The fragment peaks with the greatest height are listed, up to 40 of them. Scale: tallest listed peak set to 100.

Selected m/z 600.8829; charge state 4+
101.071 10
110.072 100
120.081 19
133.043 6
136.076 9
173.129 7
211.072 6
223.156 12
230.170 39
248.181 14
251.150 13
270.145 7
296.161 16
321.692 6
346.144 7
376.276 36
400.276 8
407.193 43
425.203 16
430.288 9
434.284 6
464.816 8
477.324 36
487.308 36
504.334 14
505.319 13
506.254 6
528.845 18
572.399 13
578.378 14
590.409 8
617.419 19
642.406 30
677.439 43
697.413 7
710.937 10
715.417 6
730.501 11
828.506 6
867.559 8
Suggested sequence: (tmt)-K(tmt)VLEQVQHIHLLQK(tmt)
Conf.: 0.99
Chemical formula: C102[13C]12H193N26[15N]3O26 | Error: +1.7 ppm | Matched intensity: 56% | Observed mass: 2399.502 Da | Stretches of unproven order: K1-E4
Annotated peaks: 101.071 -> immonium Q, 110.072 -> immonium H, 223.156 -> int(HI-CO), 230.170 -> whole tag, 251.150 -> int(HI), 376.276 -> y(1), 434.284 -> y(5)++, 464.816 -> b(4)++, 487.308 -> y(2)-NH3, 504.334 -> y(2), 528.845 -> b(5)++, 578.378 -> b(6)++, 617.419 -> y(3), 642.406 -> b(7)++, 710.937 -> b(8)++, 730.501 -> y(4), 867.559 -> y(5)

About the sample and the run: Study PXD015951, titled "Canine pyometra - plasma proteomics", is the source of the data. Species of origin: Canis lupus familiaris. Sample details: material: blood plasma. The proteins were cleaved with trypsin. Instrument used: Q Exactive Plus.